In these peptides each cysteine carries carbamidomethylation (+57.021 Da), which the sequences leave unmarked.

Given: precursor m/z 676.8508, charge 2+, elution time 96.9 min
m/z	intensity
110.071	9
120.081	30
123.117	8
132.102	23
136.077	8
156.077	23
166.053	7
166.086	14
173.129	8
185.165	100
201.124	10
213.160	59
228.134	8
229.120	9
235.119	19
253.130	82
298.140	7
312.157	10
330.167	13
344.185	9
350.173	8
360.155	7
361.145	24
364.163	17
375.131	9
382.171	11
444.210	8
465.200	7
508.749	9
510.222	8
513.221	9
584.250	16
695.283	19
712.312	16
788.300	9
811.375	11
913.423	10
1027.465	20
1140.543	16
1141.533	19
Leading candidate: LVIDTVQAMEPH [99%]
Formula: C59H97N15O19S
Calculated mass: 1351.6806 Da
Precursor mass error: +4.8 ppm
Explained intensity: 70%
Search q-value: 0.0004
Peptide ends: one end was not made by the enzyme
Residues whose order the peaks leave open: L1-V2, D4-T5
Peak annotations: 110.07 [imm H] | 156.08 [y1+] | 173.13 [internal-TV-CO] | 185.17 [a2+] | 201.12 [internal-TV] | 213.16 [b2+] | 228.13 [internal-VQ] | 229.12 [internal-ID] | 235.12 [y2-H2O+] | 253.13 [y2+] | 312.16 [internal-IDT-H2O] | 330.17 [internal-IDT] | 364.16 [y3-H2O+] | 382.17 [y3+] | 444.21 [internal-DTVQ] | 513.22 [y4+] | 584.25 [y5+] | 695.28 [y6-NH3+] | 712.31 [y6+] | 811.38 [y7+] | 1027.47 [y9+] | 1140.54 [y10+]

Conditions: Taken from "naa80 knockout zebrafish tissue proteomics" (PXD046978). The material is from Danio rerio. Sample details: material: gut; genotype: wild type. Enzyme: trypsin. Which instrument and fragmentation? Orbitrap Exploris 480 and HCD.